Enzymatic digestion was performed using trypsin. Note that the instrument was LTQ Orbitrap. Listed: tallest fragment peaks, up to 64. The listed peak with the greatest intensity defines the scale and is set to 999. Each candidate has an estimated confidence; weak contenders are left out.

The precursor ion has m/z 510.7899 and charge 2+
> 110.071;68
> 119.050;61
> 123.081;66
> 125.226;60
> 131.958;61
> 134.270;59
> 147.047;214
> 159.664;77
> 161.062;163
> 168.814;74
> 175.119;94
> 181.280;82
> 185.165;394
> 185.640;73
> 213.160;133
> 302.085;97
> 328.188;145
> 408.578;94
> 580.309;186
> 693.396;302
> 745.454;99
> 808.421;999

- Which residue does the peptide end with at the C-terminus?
  Arginine, symbol R.

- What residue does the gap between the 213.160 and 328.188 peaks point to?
  It works out to 115.028, which fits aspartate (D) (residue mass 115.027).

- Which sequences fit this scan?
  #1 VIDLLYER - 0.99

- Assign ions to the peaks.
  175.119 (y1), 185.165 (a2), 213.160 (b2), 328.188 (b3), 580.309 (y4), 693.396 (y5), 808.421 (y6)

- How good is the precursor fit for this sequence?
  The calculated m/z equals 510.7898; accordingly, the error equals +0.1 ppm.

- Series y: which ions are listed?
  y1, y4, y5 and y6.

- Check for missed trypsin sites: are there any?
  None present.

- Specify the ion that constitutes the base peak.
  The peak at m/z 808.421 is y6: the last 6 residues (DLLYER), charge 1+.